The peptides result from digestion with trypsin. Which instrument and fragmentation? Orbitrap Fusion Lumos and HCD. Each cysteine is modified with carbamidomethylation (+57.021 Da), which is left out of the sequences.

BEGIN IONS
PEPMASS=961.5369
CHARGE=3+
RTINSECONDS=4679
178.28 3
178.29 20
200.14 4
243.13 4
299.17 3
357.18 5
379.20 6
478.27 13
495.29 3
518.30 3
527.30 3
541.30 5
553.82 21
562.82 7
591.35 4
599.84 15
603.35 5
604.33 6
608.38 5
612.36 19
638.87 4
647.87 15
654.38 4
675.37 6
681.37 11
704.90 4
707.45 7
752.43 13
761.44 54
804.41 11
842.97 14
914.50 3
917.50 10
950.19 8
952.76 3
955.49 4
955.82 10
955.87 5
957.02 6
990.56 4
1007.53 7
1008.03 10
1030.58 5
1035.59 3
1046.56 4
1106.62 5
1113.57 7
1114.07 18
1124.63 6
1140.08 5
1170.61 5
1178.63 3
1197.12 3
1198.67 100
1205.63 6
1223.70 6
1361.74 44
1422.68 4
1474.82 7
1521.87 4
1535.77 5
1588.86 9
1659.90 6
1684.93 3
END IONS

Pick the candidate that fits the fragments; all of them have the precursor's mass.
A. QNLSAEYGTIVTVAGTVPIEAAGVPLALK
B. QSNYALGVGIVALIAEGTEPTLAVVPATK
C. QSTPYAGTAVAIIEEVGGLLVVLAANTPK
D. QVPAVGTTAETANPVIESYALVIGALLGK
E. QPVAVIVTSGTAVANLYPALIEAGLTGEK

E, namely QPVAVIVTSGTAVANLYPALIEAGLTGEK. Matched b and y fragment ions: 0 for A, 0 for B, 0 for C, 1 for D and 19 for E.

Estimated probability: 0.99
Fragment ions: y6 (604.33), y7 (675.37), y8 (804.41), y9 (917.50), y10 (1030.58), y12 (1198.67), y12^2+ (599.84), y13 (1361.74), y13^2+ (681.37), y14 (1474.82), y15 (1588.86), y16 (1659.90), b5 (495.29), b6 (608.38), b7 (707.45), b12 (1124.63), b13 (1223.70), b16 (1521.87), b17 (1684.93), b4-17 (379.20), b5-17 (478.27), b6-17 (591.35), b11-18 (1035.59), b12-18 (1106.62), precursor-17^3+ (955.87), int. IE (243.13), int. ANL (299.17)